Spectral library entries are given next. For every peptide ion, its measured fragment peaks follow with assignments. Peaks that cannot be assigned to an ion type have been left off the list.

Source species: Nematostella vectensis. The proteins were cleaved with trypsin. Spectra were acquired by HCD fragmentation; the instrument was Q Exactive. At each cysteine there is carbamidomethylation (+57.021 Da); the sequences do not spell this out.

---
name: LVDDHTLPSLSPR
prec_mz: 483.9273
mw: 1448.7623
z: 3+
peak_list:
  110.072: 37  # Imm-H
  158.092: 16  # y_1-NH3
  175.119: 100  # y_1
  185.165: 80  # a_2
  213.160: 21  # b_2
  255.145: 11  # y_2-NH3
  272.171: 14  # y_2
  328.690: 44  # y_6++
  359.203: 22  # y_3
  368.120: 7  # int DDH
  469.166: 16  # int DDHT
  472.289: 19  # y_4
  477.925: 5  # parent-H2O+++
  495.278: 7  # y_9-H2O++
  541.304: 4  # y_5-H2O
  559.319: 34  # y_5
  610.306: 13  # y_11-H2O++
  619.315: 21  # y_11++
  638.357: 4  # y_6-H2O
  656.373: 89  # y_6
  663.309: 12  # b_6-H2O
  668.843: 17  # y_12++
  681.317: 16  # b_6
  769.452: 15  # y_7
  776.389: 5  # b_7-H2O
  870.493: 15  # y_8
Estimated probability: 99%

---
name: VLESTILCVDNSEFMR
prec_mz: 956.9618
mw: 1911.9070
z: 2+
peak_list:
  133.043: 2  # Imm-C(cam)
  175.119: 17  # y_1
  185.165: 41  # a_2
  187.144: 9  # int TI-CO
  197.128: 17  # int TI-H2O
  199.071: 4  # int ES-H2O
  213.160: 47  # b_2
  215.139: 9  # int TI
  217.082: 2  # int ES
  243.134: 16  # int LE
  274.122: 2  # int LC
  284.160: 11  # int STI-H2O
  300.119: 12  # int EST-H2O
  302.170: 5  # int STI
  306.158: 8  # y_2
  312.155: 8  # int LES-H2O
  314.208: 2  # a_3
  318.128: 4  # int EST
  330.166: 5  # int LES
  342.202: 19  # b_3
  401.239: 5  # a_4
  411.224: 4  # b_4-H2O
  429.232: 4  # b_4
  431.215: 4  # int LEST
  453.228: 15  # y_3
  502.288: 2  # a_5
  512.272: 21  # b_5-H2O
  530.282: 9  # b_5
  582.269: 4  # y_4
  625.354: 14  # b_6-H2O
  643.365: 8  # b_6
  669.300: 9  # y_5
  738.441: 2  # b_7-H2O
  756.447: 2  # b_7
  783.343: 34  # y_6
  898.368: 36  # y_7
  997.438: 33  # y_8
  1140.445: 5  # y_9-NH3
  1157.470: 90  # y_9
  1253.532: 5  # y_10-NH3
  1270.554: 100  # y_10
  1383.640: 27  # y_11
  1484.682: 13  # y_12
  1571.720: 14  # y_13
  1700.755: 10  # y_14
Estimated probability: 99%